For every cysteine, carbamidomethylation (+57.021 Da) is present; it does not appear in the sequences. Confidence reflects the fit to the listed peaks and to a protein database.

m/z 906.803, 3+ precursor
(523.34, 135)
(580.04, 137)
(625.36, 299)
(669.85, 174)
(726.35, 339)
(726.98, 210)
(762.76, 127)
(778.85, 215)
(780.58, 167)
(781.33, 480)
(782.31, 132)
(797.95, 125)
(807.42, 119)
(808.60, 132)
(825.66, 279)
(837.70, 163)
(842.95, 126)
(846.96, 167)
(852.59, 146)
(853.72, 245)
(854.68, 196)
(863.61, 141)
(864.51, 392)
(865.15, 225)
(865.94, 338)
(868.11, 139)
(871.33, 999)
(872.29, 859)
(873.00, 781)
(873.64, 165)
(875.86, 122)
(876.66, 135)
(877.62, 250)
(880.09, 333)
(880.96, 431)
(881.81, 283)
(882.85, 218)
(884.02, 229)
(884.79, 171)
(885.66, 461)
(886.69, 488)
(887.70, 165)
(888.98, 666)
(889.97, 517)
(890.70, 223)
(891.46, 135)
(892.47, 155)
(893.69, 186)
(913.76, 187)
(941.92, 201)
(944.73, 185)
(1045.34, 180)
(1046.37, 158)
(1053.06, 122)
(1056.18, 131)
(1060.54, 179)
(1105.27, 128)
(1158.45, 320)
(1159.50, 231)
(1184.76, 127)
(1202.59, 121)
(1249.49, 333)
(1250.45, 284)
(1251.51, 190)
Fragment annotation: none made
Best candidate: not identified

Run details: The digestion used trypsin. Peptides were fragmented with CID. Fragment masses are of low resolution, good to about 0.5 m/z.